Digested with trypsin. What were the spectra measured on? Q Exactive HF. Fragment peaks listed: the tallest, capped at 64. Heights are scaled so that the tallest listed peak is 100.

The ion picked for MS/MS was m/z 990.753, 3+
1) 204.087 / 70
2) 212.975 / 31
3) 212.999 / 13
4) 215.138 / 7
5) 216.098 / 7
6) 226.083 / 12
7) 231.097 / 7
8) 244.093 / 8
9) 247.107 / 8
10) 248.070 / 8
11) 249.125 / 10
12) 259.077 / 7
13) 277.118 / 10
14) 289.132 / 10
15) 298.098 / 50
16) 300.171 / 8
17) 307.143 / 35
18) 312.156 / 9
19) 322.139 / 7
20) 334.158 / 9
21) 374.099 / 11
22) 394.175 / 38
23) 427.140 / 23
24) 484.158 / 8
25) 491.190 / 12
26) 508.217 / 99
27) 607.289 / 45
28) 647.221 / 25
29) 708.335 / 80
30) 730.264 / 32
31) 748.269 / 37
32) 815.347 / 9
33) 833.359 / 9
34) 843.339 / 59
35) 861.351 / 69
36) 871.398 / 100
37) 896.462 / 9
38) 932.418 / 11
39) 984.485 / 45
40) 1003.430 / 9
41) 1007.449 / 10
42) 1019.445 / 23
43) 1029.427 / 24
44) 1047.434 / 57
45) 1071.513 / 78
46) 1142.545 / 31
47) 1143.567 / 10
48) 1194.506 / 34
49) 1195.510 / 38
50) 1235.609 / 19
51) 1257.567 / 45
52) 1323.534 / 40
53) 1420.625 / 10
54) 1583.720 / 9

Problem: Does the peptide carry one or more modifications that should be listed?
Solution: Yes. Present: carbamidomethylation on C1, oxidation on M13 and carbamidomethylation on C23.

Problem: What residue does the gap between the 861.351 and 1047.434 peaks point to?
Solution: That is a gap of 186.083, so it matches tryptophan (W) (residue mass 186.079).

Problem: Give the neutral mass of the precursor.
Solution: 2969.237 Da = 3 × (m/z − 1.00728).

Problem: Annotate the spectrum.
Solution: 215.138 = internal TL, 216.098 = internal EN-CO, 226.083 = internal EN-H2O, 244.093 = internal EN, 248.070 = internal SC[Carbamidomethyl], 249.125 = internal FE-CO, 277.118 = internal FE, 289.132 = y2-H2O, 298.098 = b2, 300.171 = internal LW, 307.143 = y2, 322.139 = internal GYT, 394.175 = y3, 427.140 = b3, 484.158 = b4, 491.190 = y4-NH3, 508.217 = y4, 607.289 = y5, 647.221 = b5, 708.335 = y6, 730.264 = b6-H2O, 748.269 = b6, 815.347 = y14-H2O 2+, 833.359 = a7, 843.339 = b7-H2O, 861.351 = b7, 871.398 = y7, 984.485 = y8, 1019.445 = a8, 1029.427 = b8-H2O, 1047.434 = b8, 1071.513 = y9, 1142.545 = y10, 1194.506 = b9, 1195.510 = b9 M+1, 1257.567 = y11, 1323.534 = b10

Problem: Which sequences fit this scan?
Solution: C[Carbamidomethyl]HEGYTLWFENEM[Oxidation]DASLYTVNSC[Carbamidomethyl]K (secure)